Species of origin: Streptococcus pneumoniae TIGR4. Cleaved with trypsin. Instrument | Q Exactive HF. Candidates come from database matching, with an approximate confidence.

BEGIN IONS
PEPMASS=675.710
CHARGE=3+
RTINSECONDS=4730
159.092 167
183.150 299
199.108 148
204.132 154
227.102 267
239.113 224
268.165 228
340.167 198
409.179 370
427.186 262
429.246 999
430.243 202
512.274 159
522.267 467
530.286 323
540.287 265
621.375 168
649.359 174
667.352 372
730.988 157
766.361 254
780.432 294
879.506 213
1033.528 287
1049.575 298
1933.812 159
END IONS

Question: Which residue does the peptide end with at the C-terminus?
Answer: The residue is lysine (K).

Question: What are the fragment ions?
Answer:
204.132 y2 +GK
429.246 y4 +PQ
530.286 y5 +T
667.352 y6 +H
780.432 y7 +I
879.506 y8 +V
340.167 b3 +TTH
427.186 b4 +S
540.287 b5 +I
766.361 b7 +PE
1033.528 b10 +PLG
512.274 y5-H2O
621.375 y12-H2O(2+)
409.179 b4-H2O
522.267 b5-H2O
199.108 internal-TP
227.102 internal-PE
239.113 internal-TH
268.165 internal-PLG

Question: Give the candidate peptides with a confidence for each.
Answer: TTHSIPEPLGIVIHTPQGK
Est. probability: 0.99
Close rivals: n/a

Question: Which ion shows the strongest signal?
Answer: m/z 429.246 is due to y4, that is, the last 4 residues (PQGK), charge 1+.

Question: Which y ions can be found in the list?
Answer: y2, y4, y5, y6, y7 and y8.

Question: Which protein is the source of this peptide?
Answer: Ribonuclease J (rnj, A0A0H2UN05), residues 141 to 159.